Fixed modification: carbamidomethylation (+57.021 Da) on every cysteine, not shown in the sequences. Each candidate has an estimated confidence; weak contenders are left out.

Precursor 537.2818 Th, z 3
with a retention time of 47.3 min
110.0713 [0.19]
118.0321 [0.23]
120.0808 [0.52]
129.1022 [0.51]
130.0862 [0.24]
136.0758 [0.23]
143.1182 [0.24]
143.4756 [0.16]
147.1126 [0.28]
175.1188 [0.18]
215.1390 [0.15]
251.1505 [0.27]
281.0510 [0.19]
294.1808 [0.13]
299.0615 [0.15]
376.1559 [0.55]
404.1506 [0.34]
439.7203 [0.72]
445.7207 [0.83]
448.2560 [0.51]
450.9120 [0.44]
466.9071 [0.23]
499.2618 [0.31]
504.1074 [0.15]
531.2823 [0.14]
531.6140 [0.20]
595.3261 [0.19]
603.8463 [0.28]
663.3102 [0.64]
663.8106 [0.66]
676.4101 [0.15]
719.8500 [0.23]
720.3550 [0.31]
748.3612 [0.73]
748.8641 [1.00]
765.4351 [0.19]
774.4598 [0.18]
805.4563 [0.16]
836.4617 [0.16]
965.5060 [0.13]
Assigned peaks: y1 (147.1126), y2 (294.1808), y4 (448.2560), y5 (595.3261), y7 (765.4351), y8 (836.4617), y9 (965.5060), y11++ (603.8463), b2 (251.1505), b3 (404.1506), y1-H2O (129.1022), y1-NH3 (130.0862), b9-H2O++ (499.2618), a3 (376.1559), precursor-H2O+++ (531.2823), precursor-NH3+++ (531.6140), imm H (110.0713), imm F (120.0808)
Suggested sequence: LHELKEAGLFPGFK with an aluminium ion in place of three protons (+23.958 Da) (unlocalised)
Est. probability: 0.90
Source protein: Chromosome condensation protein dpy-27 (dpy-27, P48996) | Position in protein: 611-624 | Protein's organism: Caenorhabditis elegans | Precursor neutral mass: 1608.824 Da

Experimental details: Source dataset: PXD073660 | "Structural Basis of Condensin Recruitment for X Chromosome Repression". Material from Caenorhabditis elegans was analysed. Conditions of this sample: treatment: BS3 cross-linking; dose: 0.5 mM BS3; extract: in-gel trypsin digest of cross-linked bands. Peptides were generated by digestion with trypsin. Tandem mass spectra were obtained on Orbitrap Ascend.